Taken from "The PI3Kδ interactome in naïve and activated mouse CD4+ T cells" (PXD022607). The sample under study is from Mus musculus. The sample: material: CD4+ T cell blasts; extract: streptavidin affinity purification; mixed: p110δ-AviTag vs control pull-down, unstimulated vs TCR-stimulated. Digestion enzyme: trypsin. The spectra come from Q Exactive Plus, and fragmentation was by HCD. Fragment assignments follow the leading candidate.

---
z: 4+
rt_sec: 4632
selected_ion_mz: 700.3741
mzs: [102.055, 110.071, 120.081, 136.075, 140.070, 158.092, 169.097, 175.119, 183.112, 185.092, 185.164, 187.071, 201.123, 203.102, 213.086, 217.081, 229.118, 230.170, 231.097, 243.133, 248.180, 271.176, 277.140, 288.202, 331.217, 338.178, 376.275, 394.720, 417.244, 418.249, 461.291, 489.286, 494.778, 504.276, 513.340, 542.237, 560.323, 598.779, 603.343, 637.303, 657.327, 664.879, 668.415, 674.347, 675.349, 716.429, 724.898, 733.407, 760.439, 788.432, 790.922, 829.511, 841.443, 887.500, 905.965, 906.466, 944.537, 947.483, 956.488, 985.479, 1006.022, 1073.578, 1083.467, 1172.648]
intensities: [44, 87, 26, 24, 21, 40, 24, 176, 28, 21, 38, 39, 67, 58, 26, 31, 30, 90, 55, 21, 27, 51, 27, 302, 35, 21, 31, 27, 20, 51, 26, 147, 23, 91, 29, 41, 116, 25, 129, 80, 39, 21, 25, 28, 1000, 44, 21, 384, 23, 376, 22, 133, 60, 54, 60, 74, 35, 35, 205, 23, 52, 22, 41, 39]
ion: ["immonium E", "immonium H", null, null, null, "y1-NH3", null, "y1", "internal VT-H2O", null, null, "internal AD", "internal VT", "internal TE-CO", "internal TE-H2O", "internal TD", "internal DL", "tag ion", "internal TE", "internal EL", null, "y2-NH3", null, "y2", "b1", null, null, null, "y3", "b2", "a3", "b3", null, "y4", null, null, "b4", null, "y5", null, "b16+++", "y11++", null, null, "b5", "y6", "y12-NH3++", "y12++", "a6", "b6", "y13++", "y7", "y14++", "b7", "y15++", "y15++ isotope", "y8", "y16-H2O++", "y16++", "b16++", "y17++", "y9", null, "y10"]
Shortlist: {"(tmt)-TSAADLVTETDHRVEDLIVSELR": 0.99}
Modifications: a TMT 6/10/11-plex tag on the N-terminus
Intensity explained: 89%
Bonds covered: 22 of 22
Protein's organism: Mus musculus
Precursor neutral mass: 2797.467 Da
Residues the ladder does not order: none